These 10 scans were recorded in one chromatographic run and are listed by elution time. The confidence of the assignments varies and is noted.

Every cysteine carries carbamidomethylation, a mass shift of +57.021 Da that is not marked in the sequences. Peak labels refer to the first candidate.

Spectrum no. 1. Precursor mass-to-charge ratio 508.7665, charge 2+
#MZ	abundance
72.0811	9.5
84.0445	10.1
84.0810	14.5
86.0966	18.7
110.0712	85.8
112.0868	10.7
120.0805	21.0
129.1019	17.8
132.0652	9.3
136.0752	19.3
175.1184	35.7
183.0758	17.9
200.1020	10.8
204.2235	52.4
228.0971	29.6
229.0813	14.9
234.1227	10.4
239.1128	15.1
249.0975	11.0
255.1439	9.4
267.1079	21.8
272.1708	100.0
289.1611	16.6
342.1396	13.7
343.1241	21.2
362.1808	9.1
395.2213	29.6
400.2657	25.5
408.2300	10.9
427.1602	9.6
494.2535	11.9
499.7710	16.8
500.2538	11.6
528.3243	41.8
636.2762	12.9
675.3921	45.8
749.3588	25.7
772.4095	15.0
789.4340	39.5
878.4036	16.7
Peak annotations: 175.1184 y1; 272.1708 y2; 400.2657 y3; 528.3243 y4; 675.3921 y5; 789.4340 y6; 395.2213 y6^2+; 228.0971 b2; 342.1396 b3; 255.1439 y2-17; 772.4095 y6-17; 200.1020 a2; 500.2538 precursor-17^2+; 84.0445 immonium Q-17; 84.0810 immonium K-17; 112.0868 immonium R-17; 120.0805 immonium F
Interpretation: [Delta:H(2)C(2)]-SNNFQKPR
How sure: strong, 85%
Alternative assignments: none in contention
Precursor error: -1.5 ppm | Bond coverage: 6 of 7 | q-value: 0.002

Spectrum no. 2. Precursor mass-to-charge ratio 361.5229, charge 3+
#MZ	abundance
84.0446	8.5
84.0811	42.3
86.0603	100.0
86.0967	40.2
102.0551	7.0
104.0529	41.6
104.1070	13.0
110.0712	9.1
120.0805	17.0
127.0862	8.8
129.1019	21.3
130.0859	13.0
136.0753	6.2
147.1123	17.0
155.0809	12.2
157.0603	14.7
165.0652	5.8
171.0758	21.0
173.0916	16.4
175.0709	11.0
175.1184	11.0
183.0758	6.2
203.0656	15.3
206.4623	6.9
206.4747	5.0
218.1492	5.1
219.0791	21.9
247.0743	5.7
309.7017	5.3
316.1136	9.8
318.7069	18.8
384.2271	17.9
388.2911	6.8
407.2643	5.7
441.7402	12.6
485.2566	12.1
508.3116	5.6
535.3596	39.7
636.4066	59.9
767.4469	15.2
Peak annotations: -
Interpretation: no confident match

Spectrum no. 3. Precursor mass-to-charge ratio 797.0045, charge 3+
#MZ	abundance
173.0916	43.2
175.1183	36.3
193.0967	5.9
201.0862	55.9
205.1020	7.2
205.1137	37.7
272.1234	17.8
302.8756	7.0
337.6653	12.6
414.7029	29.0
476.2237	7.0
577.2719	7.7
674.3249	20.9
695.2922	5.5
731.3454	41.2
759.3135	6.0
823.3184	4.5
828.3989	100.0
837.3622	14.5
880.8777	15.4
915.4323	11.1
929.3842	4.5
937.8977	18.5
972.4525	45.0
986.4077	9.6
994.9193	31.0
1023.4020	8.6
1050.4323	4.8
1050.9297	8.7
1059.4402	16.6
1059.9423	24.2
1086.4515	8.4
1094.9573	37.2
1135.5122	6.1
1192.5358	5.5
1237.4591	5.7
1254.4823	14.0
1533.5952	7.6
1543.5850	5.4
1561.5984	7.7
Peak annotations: 175.1183 y1; 476.2237 y3; 577.2719 y4; 674.3249 y5; 337.6653 y5^2+; 731.3454 y6; 828.3989 y7; 414.7029 y7^2+; 915.4323 y8; 972.4525 y9; 1135.5122 y10; 1192.5358 y11; 759.3135 y14^2+; 837.3622 y16^2+; 880.8777 y17^2+; 937.8977 y18^2+; 994.9193 y19^2+; 1059.4402 y20^2+; 1094.9573 y21^2+; 201.0862 b2; 272.1234 b3; 1023.4020 b10; 1254.4823 b13; 1561.5984 b16; 929.3842 y18-17^2+; 986.4077 y19-17^2+; 1050.4323 y20-18^2+; 1050.9297 y20-17^2+; 1086.4515 y21-17^2+; 1237.4591 b13-17; 1543.5850 b16-18; 173.0916 a2; 1533.5952 a16; 1059.9423 y20^2+ iso1
Interpretation: AEAENNSGVESSGYGSPGPTWDR + a sodium ion in place of a proton (+21.982 Da) (site open)
How sure: strong, 90%
Alternative assignments: none in contention

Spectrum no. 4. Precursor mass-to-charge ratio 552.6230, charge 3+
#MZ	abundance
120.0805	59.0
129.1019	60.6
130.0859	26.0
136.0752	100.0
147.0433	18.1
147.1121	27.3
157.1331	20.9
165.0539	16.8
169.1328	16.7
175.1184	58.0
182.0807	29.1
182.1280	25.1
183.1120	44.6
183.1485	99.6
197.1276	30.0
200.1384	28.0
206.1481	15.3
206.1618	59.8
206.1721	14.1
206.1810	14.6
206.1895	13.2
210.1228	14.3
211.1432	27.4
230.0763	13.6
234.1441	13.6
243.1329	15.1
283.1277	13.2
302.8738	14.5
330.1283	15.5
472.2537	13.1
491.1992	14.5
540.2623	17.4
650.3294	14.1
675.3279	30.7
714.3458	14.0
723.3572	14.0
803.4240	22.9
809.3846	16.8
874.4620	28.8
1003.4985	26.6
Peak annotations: 175.1184 y1; 675.3279 y5; 803.4240 y6; 874.4620 y7; 1003.4985 y8; 723.3572 y12^2+; 211.1432 b2; 540.2623 b5; 714.3458 y12-18^2+; 183.1485 a2; 330.1283 internal EEA
Interpretation: [Delta:H(2)C(2)]-ALEEALEAKEELER
How sure: moderate, 80%
Alternative assignments: none in contention

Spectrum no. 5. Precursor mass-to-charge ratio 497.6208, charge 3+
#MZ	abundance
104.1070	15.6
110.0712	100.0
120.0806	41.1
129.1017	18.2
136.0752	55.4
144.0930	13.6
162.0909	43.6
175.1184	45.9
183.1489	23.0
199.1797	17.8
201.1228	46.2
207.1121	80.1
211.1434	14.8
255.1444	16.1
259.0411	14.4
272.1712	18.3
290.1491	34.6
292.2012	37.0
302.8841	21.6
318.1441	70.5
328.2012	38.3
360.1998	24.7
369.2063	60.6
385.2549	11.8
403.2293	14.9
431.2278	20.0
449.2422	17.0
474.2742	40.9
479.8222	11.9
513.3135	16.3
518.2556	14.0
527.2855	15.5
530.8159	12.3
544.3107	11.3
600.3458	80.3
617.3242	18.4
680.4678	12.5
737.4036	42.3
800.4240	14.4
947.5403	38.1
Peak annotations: 175.1184 y1; 272.1712 y2; 385.2549 y3; 513.3135 y4; 600.3458 y5; 737.4036 y6; 369.2063 y6^2+; 947.5403 y8; 474.2742 y8^2+; 530.8159 y9^2+; 318.1441 b2; 431.2278 b3; 544.3107 b4; 255.1444 y2-17; 360.1998 y6-18^2+; 527.2855 b4-17; 162.0909 a1; 290.1491 a2; 403.2293 a3; 183.1489 internal LP-28; 211.1434 internal LP; 110.0712 immonium H; 136.0752 immonium Y
Interpretation: [Delta:H(2)C(2)]-YQILPLHSQIPR
How sure: strong, 85%
Alternative assignments: none in contention
Precursor error: +0.0 ppm | Bond coverage: 9 of 11 | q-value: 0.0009 | Protein's organism: Mus musculus

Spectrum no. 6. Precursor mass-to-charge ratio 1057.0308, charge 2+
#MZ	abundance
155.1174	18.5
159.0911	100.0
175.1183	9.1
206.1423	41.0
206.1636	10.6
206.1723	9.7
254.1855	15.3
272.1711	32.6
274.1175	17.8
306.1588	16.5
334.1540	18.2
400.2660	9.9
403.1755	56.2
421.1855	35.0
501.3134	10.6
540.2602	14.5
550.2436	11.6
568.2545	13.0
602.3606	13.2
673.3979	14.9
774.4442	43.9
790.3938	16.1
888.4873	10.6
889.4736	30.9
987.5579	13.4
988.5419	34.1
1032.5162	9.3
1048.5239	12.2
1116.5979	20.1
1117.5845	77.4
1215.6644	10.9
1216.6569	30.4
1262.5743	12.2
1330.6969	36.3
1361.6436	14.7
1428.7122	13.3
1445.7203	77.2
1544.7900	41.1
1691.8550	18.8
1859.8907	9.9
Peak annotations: 790.3938 y7; 1032.5162 y9; 1262.5743 y11; 1361.6436 y12; 1859.8907 y16; 254.1855 b2; 1691.8550 b15-18; 1048.5239 precursor-17^2+
Interpretation: [Delta:H(2)C(2)]-VKLEQQVDDLEGSLEQEK
How sure: very weak, 35%
Alternative assignments: none in contention

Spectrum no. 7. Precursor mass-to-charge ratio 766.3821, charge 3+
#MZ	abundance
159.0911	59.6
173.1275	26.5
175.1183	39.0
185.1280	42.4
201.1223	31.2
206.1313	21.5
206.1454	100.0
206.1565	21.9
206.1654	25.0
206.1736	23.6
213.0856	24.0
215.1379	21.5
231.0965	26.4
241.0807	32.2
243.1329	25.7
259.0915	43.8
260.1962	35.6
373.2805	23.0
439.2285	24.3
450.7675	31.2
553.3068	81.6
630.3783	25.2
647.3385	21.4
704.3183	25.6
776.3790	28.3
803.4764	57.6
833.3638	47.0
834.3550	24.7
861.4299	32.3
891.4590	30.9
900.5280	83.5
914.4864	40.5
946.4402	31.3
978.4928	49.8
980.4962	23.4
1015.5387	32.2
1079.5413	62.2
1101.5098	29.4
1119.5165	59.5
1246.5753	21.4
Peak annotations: 260.1962 y2; 373.2805 y3; 630.3783 y5; 891.4590 y7; 978.4928 y8; 1079.5413 y9; 259.0915 b2; 647.3385 b5; 776.3790 b6; 1119.5165 b9; 914.4864 y8-64; 1015.5387 y9-64; 241.0807 b2-18; 1101.5098 b9-18; 231.0965 a2
Interpretation: [Acetyl]-SEFKLELDDVTSNM[Oxidation]EQIIK
How sure: strong, 85%
Alternative assignments: none in contention
Elemental formula: C99H161N23O37S | Precursor error: +4.4 ppm | Bond coverage: 10 of 18 | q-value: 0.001

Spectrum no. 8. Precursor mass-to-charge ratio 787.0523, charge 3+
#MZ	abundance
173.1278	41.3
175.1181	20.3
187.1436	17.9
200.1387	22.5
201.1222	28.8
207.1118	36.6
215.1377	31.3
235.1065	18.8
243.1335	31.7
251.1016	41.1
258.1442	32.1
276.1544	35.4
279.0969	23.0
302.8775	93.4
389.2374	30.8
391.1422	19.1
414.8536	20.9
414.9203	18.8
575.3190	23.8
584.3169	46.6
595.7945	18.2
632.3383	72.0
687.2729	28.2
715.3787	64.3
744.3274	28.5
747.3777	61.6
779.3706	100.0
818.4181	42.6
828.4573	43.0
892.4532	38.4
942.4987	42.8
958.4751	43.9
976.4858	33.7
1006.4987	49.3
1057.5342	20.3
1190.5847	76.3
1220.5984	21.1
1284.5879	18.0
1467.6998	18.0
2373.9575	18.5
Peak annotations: 276.1544 y2; 389.2374 y3; 575.3190 y4; 632.3383 y5; 779.3706 y6; 892.4532 y7; 1006.4987 y8; 1284.5879 y10; 235.1065 b2; 584.3169 b5; 747.3777 b6; 818.4181 b7; 976.4858 b9; 1190.5847 b11; 595.7945 b11^2+; 1467.6998 b13; 258.1442 y2-18; 715.3787 y6-64; 828.4573 y7-64; 942.4987 y8-64; 1220.5984 y10-64; 958.4751 b9-18; 1057.5342 b10-18; 207.1118 a2; 173.1278 internal SL-28; 201.1222 internal SL; 215.1377 internal LE-28; 243.1335 internal LE; 251.1016 internal DY-28; 279.0969 internal DY; 391.1422 internal M[Oxidation]GW
Interpretation: FSLVHYAGTVDYNIM[Oxidation]GWLEK
How sure: very strong, 99%
Alternative assignments: none in contention
Elemental formula: C110H159N25O31S | Precursor error: -0.2 ppm | Bond coverage: 14 of 19 | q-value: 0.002 | Protein's organism: Mus musculus | Peptide ends: one end was not made by the enzyme

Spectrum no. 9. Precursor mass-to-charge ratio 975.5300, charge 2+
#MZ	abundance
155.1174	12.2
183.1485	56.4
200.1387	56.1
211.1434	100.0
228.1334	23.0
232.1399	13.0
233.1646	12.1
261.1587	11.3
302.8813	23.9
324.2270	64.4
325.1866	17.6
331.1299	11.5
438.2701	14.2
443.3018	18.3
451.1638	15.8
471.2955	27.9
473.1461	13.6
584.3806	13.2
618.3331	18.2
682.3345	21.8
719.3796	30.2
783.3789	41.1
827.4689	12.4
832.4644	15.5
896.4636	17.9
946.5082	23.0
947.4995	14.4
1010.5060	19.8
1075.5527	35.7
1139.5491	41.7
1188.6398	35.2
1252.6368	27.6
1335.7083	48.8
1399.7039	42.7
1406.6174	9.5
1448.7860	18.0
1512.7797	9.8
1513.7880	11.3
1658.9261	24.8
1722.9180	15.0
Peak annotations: 232.1399 y2; 682.3345 y6; 783.3789 y7; 896.4636 y8; 1010.5060 y9; 1139.5491 y10; 1252.6368 y11; 1399.7039 y12; 1512.7797 y13; 1722.9180 y15; 228.1334 b2; 325.1866 b3; 438.2701 b4; 618.3331 y6-64; 719.3796 y7-64; 832.4644 y8-64; 946.5082 y9-64; 1075.5527 y10-64; 1188.6398 y11-64; 1335.7083 y12-64; 1448.7860 y13-64; 1658.9261 y15-64; 200.1387 a2; 324.2270 internal IPL; 471.2955 internal PLLF; 584.3806 internal PLLFL; 1513.7880 y13 iso1
Interpretation: NIPLLFLQ[Deamidated]NITGFM[Oxidation]VGR
How sure: very strong, 98%
Alternative assignments: none in contention
Elemental formula: C90H144N22O24S | Precursor error: +0.5 ppm | Bond coverage: 11 of 16 | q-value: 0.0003 | Protein's organism: Mus musculus

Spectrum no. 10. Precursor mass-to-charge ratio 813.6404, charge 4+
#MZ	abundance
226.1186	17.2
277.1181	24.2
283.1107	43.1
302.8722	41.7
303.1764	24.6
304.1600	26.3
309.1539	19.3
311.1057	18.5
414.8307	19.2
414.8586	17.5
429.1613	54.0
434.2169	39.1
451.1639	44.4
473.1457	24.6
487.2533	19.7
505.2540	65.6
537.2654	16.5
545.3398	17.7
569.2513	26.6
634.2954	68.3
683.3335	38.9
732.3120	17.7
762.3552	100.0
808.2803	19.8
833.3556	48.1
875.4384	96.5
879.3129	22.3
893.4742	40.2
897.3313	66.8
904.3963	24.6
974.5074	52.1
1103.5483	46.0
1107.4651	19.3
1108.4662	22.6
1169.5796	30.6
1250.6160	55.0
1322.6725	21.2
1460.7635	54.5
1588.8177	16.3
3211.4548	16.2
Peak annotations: 303.1764 y2; 434.2169 y3; 505.2540 y4; 634.2954 y5; 762.3552 y6; 875.4384 y7; 974.5074 y8; 1103.5483 y9; 1250.6160 y10; 1460.7635 y12; 1588.8177 y13; 311.1057 b2; 897.3313 b8; 1107.4651 b10; 808.2803 b7-18; 879.3129 b8-18; 283.1107 a2; 226.1186 internal QP; 277.1181 internal FE; 429.1613 internal PTDD; 487.2533 internal PLFE; 1108.4662 b10 iso1
Interpretation: M[Oxidation]YPTDDSAPLPAGTLDQPLFEVIQEAMQR isolated at M+2
How sure: strong, 95%
Alternative assignments: none in contention
Elemental formula: C142H221N35O48S2 | Bond coverage: 14 of 28 | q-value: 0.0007 | Protein's organism: Mus musculus

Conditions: Sample species: Mus musculus. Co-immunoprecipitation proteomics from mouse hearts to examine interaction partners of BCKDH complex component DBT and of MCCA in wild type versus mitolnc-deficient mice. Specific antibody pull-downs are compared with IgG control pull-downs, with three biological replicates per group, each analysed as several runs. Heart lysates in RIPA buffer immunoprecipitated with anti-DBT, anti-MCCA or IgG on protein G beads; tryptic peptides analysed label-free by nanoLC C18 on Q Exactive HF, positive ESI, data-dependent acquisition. The sample: treatment: anti-MCCA antibody pull-down. Protein cleavage by trypsin. Peptides were fragmented with HCD.